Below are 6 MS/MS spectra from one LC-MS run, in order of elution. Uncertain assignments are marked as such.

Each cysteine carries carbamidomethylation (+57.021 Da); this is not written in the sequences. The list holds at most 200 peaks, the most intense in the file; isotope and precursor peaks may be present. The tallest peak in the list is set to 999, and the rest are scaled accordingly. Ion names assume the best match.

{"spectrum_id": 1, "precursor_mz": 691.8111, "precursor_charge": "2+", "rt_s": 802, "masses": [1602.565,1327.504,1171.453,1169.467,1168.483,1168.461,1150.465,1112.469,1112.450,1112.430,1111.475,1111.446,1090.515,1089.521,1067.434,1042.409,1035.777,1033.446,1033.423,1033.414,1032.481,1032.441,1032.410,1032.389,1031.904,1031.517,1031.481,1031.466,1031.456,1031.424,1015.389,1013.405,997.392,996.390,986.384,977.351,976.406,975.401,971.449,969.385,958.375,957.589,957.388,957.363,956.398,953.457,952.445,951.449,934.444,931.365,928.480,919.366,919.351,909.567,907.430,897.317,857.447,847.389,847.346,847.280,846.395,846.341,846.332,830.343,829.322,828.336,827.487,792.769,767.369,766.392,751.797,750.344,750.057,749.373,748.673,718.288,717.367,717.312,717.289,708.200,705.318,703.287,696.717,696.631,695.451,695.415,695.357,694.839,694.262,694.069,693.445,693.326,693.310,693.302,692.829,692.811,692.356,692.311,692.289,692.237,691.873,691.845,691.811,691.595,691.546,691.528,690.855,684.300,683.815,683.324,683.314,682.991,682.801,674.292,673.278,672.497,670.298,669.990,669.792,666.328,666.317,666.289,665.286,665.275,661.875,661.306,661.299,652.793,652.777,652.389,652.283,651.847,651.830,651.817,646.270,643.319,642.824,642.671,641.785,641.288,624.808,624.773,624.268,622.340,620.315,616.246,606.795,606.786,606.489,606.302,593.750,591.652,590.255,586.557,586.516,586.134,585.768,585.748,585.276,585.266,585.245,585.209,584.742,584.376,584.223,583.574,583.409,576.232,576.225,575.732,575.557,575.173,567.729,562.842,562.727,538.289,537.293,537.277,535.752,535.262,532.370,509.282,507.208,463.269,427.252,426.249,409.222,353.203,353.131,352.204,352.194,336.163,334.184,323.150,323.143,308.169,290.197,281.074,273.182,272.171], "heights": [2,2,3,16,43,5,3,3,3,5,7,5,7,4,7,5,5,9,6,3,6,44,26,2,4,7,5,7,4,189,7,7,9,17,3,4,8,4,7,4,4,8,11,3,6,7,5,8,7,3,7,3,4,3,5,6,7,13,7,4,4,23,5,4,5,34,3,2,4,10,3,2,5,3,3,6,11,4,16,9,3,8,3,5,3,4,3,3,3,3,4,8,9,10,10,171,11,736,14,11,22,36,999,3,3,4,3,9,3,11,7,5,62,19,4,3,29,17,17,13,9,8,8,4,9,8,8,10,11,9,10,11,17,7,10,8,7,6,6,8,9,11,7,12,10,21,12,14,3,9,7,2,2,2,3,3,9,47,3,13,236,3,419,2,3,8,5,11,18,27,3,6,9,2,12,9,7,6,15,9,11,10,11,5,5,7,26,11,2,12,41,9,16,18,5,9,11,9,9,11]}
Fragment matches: 272.171 y(2) | 308.169 internal-LHG | 323.143 internal-HGQ | 334.184 b(3)-H2O | 352.194 b(3) | 409.222 b(4) | 507.208 y(8)-H2O++ | 509.282 a(5) | 537.277 b(5) | 575.173 internal-ETY[+79.9663]T | 575.732 y(9)-H2O++ | 576.225 y(9)-NH3++ | 576.232 y(9)-H2O++ 13C | 584.742 y(9)++ | 585.245 y(9)++ 13C | 585.748 y(9)++ 13C2 | 616.246 y(4) | 641.288 y(10)++ | 641.785 y(10)++ 13C | 642.824 precursor-H3PO4++ | 643.319 precursor-H3PO4++ 13C | 666.317 b(6) | 682.801 precursor-H2O++ | 691.811 precursor++ | 717.289 y(5) | 718.288 y(5) 13C | 750.344 b(7)-NH3 | 767.369 b(7) | 828.336 y(6)-H2O | 829.322 y(6)-NH3 | 846.341 y(6) | 847.346 y(6) 13C | 956.398 y(7)-H2O | 957.388 y(7)-NH3 | 1013.405 y(8)-H2O | 1031.424 y(8) | 1111.446 b(9) | 1112.450 b(9) 13C | 1150.465 y(9)-H2O | 1168.483 y(9)
Matches:
1) TLHGQETY[+79.9663]TPR: near certain
Elemental formula: C56H88N17O22P | Theoretical neutral mass: 1381.6027 Da | Precursor error: +3.5 ppm | Backbone bonds with an ion: 8 of 10 | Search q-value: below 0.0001

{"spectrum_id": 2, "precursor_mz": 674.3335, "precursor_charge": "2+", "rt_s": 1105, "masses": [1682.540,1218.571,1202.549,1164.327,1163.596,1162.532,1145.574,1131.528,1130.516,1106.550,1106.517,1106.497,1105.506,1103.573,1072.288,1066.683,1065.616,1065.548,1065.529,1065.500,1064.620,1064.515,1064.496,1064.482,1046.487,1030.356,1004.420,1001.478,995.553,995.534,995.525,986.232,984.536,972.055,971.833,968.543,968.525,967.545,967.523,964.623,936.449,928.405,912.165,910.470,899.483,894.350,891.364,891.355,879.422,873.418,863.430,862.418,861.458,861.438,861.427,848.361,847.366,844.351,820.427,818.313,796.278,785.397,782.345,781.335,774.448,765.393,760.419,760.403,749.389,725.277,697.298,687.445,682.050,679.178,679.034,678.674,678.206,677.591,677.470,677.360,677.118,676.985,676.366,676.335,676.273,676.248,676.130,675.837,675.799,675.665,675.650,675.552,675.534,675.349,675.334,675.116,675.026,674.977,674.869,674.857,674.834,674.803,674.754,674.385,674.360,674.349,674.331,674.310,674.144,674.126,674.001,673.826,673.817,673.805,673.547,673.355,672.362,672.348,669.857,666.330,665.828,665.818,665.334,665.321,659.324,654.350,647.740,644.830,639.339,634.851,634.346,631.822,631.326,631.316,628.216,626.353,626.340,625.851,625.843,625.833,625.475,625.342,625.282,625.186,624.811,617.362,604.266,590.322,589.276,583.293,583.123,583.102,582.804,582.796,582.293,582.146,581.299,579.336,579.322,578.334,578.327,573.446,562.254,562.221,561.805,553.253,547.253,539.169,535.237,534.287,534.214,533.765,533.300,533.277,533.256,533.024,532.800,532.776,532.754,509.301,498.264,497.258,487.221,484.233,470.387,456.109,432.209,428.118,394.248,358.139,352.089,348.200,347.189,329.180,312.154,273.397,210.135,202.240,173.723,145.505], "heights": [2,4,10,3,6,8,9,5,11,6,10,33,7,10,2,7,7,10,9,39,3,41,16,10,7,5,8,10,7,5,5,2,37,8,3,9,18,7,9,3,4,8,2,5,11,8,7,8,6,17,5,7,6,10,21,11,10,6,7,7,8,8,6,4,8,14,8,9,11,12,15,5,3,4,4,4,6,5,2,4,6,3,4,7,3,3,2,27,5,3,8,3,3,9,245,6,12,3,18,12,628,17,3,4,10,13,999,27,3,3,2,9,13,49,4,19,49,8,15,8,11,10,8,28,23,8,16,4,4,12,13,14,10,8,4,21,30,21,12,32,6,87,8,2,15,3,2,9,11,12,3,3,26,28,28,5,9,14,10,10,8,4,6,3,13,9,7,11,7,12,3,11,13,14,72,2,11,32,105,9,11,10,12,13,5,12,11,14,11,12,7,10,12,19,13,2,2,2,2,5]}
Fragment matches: 329.180 y(3)-H2O | 347.189 y(3) | 484.233 y(8)++ | 509.301 b(5) | 532.754 y(9)++ | 533.300 y(10)-H3PO4++ | 578.327 b(6)-H3PO4 | 582.293 y(10)++ | 582.796 y(10)++ 13C | 589.276 internal-PVPKS[+79.9663] | 625.342 precursor-H3PO4++ | 625.843 precursor-H3PO4++ 13C | 654.350 y(6)-H2O | 665.321 precursor-H2O++ | 665.818 precursor-H2O++ 13C | 665.828 precursor-H2O++ 13C | 666.330 precursor-H2O++ 13C2 | 672.362 y(6) | 674.331 precursor++ | 774.448 b(8)-H3PO4 | 1001.478 b(9) | 1046.487 y(9)-H2O | 1064.496 y(9) | 1065.616 y(10)-H3PO4 | 1103.573 b(11)-H3PO4 | 1130.516 b(10) | 1131.528 b(10) 13C | 1145.574 y(10)-H2O | 1163.596 y(10)
Matches:
1) SPVPKS[+79.9663]PVEEAK: near certain
Elemental formula: C56H95N14O22P | Theoretical neutral mass: 1346.6483 Da | Precursor error: +3.1 ppm | Backbone bonds with an ion: 7 of 11

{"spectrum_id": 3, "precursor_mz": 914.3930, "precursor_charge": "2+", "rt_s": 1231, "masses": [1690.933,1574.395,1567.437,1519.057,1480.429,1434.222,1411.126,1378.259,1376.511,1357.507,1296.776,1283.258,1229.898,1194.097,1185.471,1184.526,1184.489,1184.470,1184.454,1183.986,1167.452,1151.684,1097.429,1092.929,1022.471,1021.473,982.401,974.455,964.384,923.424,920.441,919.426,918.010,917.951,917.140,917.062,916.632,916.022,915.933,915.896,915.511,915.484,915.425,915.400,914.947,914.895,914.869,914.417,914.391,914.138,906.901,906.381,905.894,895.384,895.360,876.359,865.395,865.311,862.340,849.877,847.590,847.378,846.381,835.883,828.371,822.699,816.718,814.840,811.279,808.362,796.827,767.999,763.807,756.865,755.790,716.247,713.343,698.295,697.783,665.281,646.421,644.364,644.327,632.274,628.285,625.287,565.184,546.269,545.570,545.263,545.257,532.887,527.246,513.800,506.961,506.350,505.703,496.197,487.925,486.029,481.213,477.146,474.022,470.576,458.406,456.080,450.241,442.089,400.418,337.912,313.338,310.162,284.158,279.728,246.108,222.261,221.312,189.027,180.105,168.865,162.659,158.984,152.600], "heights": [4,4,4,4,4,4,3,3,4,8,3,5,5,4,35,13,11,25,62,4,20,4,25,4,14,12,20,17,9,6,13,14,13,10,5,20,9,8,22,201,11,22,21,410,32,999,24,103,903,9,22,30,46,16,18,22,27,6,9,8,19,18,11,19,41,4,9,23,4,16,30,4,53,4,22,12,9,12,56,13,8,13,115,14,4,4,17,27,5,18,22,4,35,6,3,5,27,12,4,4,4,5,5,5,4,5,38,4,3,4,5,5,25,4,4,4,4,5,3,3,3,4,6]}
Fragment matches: 284.158 b(3)-H2O | 450.241 y(4)-H2O | 527.246 b(5)-H2O | 545.257 b(5) | 644.327 b(6) | 697.783 y(12)-NH3++ | 713.343 b(7)-H2O | 763.807 y(13)++ | 828.371 b(8)-H2O | 846.381 b(8) | 865.395 precursor-H3PO4++ | 895.360 y(7) | 905.894 precursor-NH3++ | 914.391 precursor++ | 914.895 precursor++ 13C | 915.400 precursor++ 13C2 | 964.384 y(8)-H2O | 982.401 y(8) | 1097.429 y(9) | 1167.452 y(10)-NH3 | 1184.454 y(10)
Matches:
1) SITDQVSDSSPY[+79.9663]HSPK: very likely
Elemental formula: C74H115N20O32P | Theoretical neutral mass: 1826.7724 Da | Precursor error: -0.5 ppm | Backbone bonds with an ion: 6 of 15

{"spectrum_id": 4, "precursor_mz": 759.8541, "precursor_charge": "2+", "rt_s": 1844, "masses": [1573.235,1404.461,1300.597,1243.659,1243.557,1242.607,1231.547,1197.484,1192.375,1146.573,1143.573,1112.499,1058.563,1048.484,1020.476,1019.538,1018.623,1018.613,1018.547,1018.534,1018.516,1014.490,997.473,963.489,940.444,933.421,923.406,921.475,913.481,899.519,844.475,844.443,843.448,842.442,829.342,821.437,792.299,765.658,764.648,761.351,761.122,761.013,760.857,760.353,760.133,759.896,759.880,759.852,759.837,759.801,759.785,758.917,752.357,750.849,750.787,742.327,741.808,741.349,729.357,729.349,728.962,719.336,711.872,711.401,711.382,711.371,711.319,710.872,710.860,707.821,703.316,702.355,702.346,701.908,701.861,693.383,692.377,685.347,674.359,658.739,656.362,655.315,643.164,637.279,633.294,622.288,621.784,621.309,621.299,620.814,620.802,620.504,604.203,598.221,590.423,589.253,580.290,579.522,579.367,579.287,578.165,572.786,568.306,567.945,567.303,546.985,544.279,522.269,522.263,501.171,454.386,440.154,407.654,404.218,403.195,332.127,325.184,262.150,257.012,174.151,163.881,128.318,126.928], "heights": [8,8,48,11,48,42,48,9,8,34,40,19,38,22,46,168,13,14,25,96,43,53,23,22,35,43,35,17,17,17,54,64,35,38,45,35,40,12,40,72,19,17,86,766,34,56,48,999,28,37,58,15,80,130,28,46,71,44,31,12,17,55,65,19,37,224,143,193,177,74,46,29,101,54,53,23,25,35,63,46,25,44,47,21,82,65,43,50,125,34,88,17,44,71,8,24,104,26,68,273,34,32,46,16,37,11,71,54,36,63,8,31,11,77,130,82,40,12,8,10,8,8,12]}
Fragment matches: 403.195 b(4)-H3PO4 | 501.171 b(4) | 522.269 y(4) | 544.279 y(10)-H3PO4++ | 572.786 y(11)-H3PO4++ | 579.287 y(5) | 580.290 y(5) 13C | 598.221 b(5) | 621.784 y(11)++ | 622.288 y(11)++ 13C | 674.359 y(6)-H2O | 692.377 y(6) | 703.316 y(12)++ | 710.860 precursor-H3PO4++ | 729.357 b(7)-H3PO4 | 750.849 precursor-H2O++ | 759.852 precursor++ | 842.442 b(8)-H3PO4 | 843.448 b(8)-H3PO4 13C | 921.475 y(8) | 923.406 b(8)-NH3 | 1018.534 y(9)
Matches:
1) LYGS[+79.9663]PTQIGPSYR: near certain
Elemental formula: C65H100N17O23P | Theoretical neutral mass: 1517.6916 Da | Precursor error: +1.4 ppm | Backbone bonds with an ion: 7 of 12

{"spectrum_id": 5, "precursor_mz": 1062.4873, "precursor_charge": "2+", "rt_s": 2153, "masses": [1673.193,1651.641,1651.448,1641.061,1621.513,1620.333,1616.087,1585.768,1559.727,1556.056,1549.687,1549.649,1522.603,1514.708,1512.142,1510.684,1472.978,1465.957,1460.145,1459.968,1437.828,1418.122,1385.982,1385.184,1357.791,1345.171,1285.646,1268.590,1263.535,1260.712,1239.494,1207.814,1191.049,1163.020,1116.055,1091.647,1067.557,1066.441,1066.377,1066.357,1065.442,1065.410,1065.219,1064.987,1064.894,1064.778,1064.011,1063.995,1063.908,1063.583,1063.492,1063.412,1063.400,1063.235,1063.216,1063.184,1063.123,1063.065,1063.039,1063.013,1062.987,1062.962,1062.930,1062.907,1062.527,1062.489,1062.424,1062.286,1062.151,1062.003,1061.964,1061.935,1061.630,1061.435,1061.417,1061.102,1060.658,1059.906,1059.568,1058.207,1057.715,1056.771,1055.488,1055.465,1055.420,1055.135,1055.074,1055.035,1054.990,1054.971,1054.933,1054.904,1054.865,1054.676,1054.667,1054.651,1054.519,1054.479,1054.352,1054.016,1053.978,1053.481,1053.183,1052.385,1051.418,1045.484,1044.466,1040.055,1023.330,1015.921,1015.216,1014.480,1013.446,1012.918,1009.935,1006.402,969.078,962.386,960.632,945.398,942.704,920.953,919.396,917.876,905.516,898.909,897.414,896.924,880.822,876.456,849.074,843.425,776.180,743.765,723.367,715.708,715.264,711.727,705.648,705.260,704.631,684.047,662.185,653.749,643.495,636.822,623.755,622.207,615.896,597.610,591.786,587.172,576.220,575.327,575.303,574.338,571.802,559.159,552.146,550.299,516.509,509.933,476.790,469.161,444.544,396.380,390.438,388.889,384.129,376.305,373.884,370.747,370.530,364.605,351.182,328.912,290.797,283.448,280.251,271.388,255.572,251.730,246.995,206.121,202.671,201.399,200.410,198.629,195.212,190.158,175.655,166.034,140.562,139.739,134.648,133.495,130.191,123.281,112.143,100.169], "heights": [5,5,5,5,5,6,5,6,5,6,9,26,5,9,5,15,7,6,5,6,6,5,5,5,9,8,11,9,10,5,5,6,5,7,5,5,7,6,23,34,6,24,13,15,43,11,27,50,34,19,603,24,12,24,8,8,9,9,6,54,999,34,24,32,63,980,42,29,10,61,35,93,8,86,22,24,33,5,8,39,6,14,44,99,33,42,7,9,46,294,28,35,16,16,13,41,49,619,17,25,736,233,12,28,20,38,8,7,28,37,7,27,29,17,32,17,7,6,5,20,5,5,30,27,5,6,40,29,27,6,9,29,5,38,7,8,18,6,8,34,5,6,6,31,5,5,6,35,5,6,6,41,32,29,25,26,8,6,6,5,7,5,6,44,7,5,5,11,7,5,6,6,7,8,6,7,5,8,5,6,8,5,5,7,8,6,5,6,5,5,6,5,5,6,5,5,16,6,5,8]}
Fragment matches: 575.303 y(5) | 653.749 b(10)-NH3++ | 1053.481 precursor-H2O++ | 1053.978 precursor-NH3++ | 1054.479 precursor-NH3++ 13C | 1062.489 precursor++ | 1268.590 y(10) | 1510.684 y(12) | 1549.687 b(12)
Matches:
1) QEQIDNQYHS[+79.9663]LLELGEK: long shot
2) QEQIDNQY[+79.9663]HSLLELGEK: long shot
Too few site-determining ions to place the modification firmly.

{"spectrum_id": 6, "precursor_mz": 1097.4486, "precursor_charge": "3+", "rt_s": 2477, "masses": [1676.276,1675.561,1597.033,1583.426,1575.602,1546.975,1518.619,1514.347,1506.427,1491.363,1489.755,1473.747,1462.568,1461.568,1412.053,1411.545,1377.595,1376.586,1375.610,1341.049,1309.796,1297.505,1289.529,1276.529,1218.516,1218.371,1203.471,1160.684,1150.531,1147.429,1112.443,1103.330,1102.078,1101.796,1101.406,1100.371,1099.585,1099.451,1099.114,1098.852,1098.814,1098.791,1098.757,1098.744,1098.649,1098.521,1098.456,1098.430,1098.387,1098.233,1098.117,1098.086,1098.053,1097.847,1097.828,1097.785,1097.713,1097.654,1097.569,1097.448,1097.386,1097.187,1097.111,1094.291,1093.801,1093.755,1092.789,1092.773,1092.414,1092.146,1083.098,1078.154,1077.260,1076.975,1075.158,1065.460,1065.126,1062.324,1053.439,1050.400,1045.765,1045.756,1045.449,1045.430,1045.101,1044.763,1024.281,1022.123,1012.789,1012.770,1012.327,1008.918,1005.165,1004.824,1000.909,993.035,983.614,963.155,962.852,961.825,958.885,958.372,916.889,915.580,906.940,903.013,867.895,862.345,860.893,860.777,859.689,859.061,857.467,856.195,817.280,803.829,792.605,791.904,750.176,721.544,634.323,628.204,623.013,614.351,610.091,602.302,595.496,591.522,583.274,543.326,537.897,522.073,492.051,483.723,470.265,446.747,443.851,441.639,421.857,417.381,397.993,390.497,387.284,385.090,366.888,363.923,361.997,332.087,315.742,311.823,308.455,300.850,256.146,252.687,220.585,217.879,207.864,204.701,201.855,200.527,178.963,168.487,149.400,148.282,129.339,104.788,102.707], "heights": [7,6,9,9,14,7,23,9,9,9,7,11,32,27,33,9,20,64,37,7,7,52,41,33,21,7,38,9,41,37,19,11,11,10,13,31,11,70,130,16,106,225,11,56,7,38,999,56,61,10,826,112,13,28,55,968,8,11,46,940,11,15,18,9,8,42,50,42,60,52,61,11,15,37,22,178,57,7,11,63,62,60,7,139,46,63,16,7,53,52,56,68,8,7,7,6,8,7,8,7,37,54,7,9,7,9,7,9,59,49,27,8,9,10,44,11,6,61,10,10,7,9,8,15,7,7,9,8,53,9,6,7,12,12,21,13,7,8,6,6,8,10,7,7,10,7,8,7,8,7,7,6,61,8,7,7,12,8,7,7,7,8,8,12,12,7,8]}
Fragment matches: 470.265 b(5) | 958.372 y(16)++ | 1044.763 y(27)+++ | 1045.101 y(27)+++ 13C | 1045.430 y(27)+++ 13C2 | 1045.756 y(27)+++ 13C3 | 1045.765 y(27)+++ 13C3 | 1097.448 precursor+++ | 1112.443 b(11)-NH3 | 1203.471 y(20)++ | 1276.529 b(12) | 1375.610 b(13) | 1461.568 y(25)++
Matches:
1) ASPITNDGEDEFVPSDGLDKDEY[+79.9663]TFS[+79.9663]PGK: long shot
2) ASPITNDGEDEFVPSDGLDKDEYT[+79.9663]FS[+79.9663]PGK: long shot
Too few site-determining ions to place the modification firmly.

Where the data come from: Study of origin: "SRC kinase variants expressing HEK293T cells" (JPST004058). The sample comes from Homo sapiens. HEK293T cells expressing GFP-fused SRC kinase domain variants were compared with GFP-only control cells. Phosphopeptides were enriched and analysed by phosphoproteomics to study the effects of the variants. Sample conditions: strain: HEK293T; material: cell lysate; extract: TiO2 phosphopeptide enrichment. The digesting enzyme was trypsin.